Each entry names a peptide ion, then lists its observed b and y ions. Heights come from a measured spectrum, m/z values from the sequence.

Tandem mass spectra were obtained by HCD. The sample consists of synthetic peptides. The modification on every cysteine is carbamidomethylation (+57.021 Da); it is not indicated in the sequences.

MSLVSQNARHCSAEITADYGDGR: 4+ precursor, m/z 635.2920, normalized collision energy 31
175.119 / 7 = y1+ | 219.080 / 15 = b2+ |
232.140 / 50 = y2+ | 284.130 / 13 = y5++ |
332.164 / 8 = b3+ | 347.167 / 13 = y3+ |
404.189 / 82 = y4+ | 427.686 / 4 = y8++ |
431.232 / 5 = b4+ | 524.573 / 7 = b14+++ |
567.252 / 64 = y5+ | 627.784 / 6 = y12++ |
642.800 / 4 = b11++ | 682.279 / 64 = y6+ |
686.316 / 4 = b12++ | 712.326 / 3 = b19+++ |
721.835 / 16 = b13++ | 753.316 / 42 = y7+ |
774.029 / 5 = y21+++ | 786.356 / 100 = b14++ |
803.040 / 7 = y22+++ | 842.898 / 41 = b15++ |
854.364 / 21 = y8+ | 854.379 / 21 = y15++ |
893.422 / 9 = b16++ | 986.454 / 37 = b18++ |
1054.464 / 5 = y19++

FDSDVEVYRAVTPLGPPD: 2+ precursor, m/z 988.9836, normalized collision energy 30
231.098 / 30 = y2+ | 263.103 / 5 = b2+ |
328.150 / 100 = y3+ | 350.135 / 1 = b3+ |
385.172 / 30 = y4+ | 465.162 / 6 = b4+ |
498.256 / 2 = y5+ | 556.256 / 1 = b9++ |
564.230 / 2 = b5+ | 591.775 / 1 = b10++ |
595.309 / 31 = y6+ | 691.833 / 1 = b12++ |
693.273 / 2 = b6+ | 696.356 / 13 = y7+ |
740.359 / 1 = b13++ | 792.341 / 1 = b7+ |
795.425 / 1 = y8+ | 825.412 / 1 = b15++ |
866.462 / 1 = y9+ | 873.938 / 1 = b16++ |
955.404 / 1 = b8+ | 1022.563 / 3 = y10+ |
1111.505 / 3 = b9+ | 1182.543 / 3 = b10+ |
1185.626 / 8 = y11+ | 1281.611 / 8 = b11+ |
1284.695 / 4 = y12+ | 1382.659 / 13 = b12+ |
1413.737 / 5 = y13+ | 1512.806 / 1 = y14+ |
1592.796 / 6 = b14+ | 1649.817 / 11 = b15+ |
1714.865 / 1 = y16+

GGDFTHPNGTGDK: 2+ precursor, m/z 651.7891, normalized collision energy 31
147.113 / 24 = y1+ | 230.077 / 11 = b3+ |
262.140 / 8 = y2+ | 319.161 / 6 = y3+ |
413.196 / 7 = y8++ | 463.720 / 10 = y9++ |
477.230 / 10 = y5+ | 478.193 / 8 = b5+ |
537.254 / 16 = y10++ | 591.273 / 10 = y6+ |
594.768 / 11 = y11++ | 615.252 / 32 = b6+ |
688.326 / 100 = y7+ | 825.385 / 15 = y8+ |
926.433 / 12 = y9+ | 1156.465 / 11 = b12+

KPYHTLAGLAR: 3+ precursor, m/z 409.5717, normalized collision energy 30
175.119 / 34 = y1+ | 226.155 / 6 = b2+ |
246.156 / 12 = y2+ | 263.642 / 6 = b4++ |
314.166 / 8 = b5++ | 416.262 / 46 = y4+ |
419.748 / 30 = y8++ | 487.299 / 100 = y5+ |
526.277 / 13 = b4+ | 549.806 / 22 = y10++ |
600.383 / 33 = y6+ | 627.325 / 13 = b5+ |
701.430 / 32 = y7+ | 838.489 / 10 = y8+

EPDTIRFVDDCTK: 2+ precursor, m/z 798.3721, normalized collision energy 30
147.113 / 18 = y1+ | 227.103 / 1 = b2+ |
248.160 / 21 = y2+ | 408.191 / 35 = y3+ |
443.177 / 1 = b4+ | 523.218 / 47 = y4+ |
577.287 / 1 = y9++ | 627.811 / 36 = y10++ |
638.245 / 13 = y5+ | 685.324 / 15 = y11++ |
712.362 / 3 = b6+ | 733.851 / 100 = y12++ |
737.313 / 4 = y6+ | 884.382 / 10 = y7+ |
958.499 / 7 = b8+ | 1040.483 / 5 = y8+ |
1073.526 / 34 = b9+ | 1153.567 / 3 = y9+ |
1188.553 / 26 = b10+ | 1254.615 / 1 = y10+ |
1348.584 / 8 = b11+ | 1449.631 / 7 = b12+

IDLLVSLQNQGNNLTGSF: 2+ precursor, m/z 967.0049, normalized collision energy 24
166.086 / 26 = y1+ | 229.118 / 11 = b2+ |
253.118 / 29 = y2+ | 310.140 / 19 = y3+ |
342.202 / 100 = b3+ | 411.187 / 42 = y4+ |
455.286 / 68 = b4+ | 524.271 / 10 = y5+ |
554.355 / 80 = b5+ | 638.314 / 6 = y6+ |
641.387 / 22 = b6+ | 754.471 / 16 = b7+ |
809.379 / 20 = y8+ | 882.529 / 16 = b8+ |
937.437 / 13 = y9+ | 996.572 / 8 = b9+ |
1051.480 / 27 = y10+ | 1124.631 / 14 = b10+ |
1179.539 / 26 = y11+ | 1181.652 / 3 = b11+ |
1292.623 / 9 = y12+ | 1295.695 / 4 = b12+ |
1379.655 / 39 = y13+ | 1409.738 / 6 = b13+ |
1478.723 / 7 = y14+ | 1522.822 / 17 = b14+ |
1591.807 / 2 = y15+ | 1623.870 / 3 = b15+ |
1680.891 / 1 = b16+

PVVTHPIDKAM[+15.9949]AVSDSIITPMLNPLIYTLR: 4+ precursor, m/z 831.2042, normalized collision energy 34
175.119 / 20 = y1+ | 197.128 / 20 = b2+ |
288.203 / 2 = y2+ | 296.197 / 8 = b3+ |
389.251 / 7 = y3+ | 397.245 / 7 = b4+ |
438.271 / 14 = y7++ | 495.293 / 3 = y8++ |
534.303 / 27 = b5+ | 552.314 / 25 = y4+ |
555.615 / 6 = b16+++ | 603.321 / 3 = b11++ |
638.840 / 5 = b12++ | 664.687 / 9 = b19+++ |
665.398 / 25 = y5+ | 665.881 / 18 = y11++ |
688.374 / 11 = b13++ | 716.405 / 4 = y12++ |
731.890 / 5 = b14++ | 744.440 / 7 = b7+ |
778.482 / 11 = y6+ | 789.403 / 16 = b15++ |
832.919 / 33 = b16++ | 859.467 / 12 = b8+ |
875.535 / 100 = y7+ | 889.461 / 28 = b17++ |
946.003 / 9 = b18++ | 978.522 / 3 = b27+++ |
989.578 / 53 = y8+ | 996.527 / 9 = b19++ |
1045.054 / 3 = b20++ | 1058.599 / 3 = b10+ |
1102.662 / 25 = y9+ | 1110.574 / 3 = b21++ |
1205.635 / 5 = b11+ | 1233.702 / 8 = y10+ |
1330.755 / 49 = y11+ | 1375.740 / 4 = b13+ |
1431.803 / 7 = y12+ | 1577.799 / 3 = b15+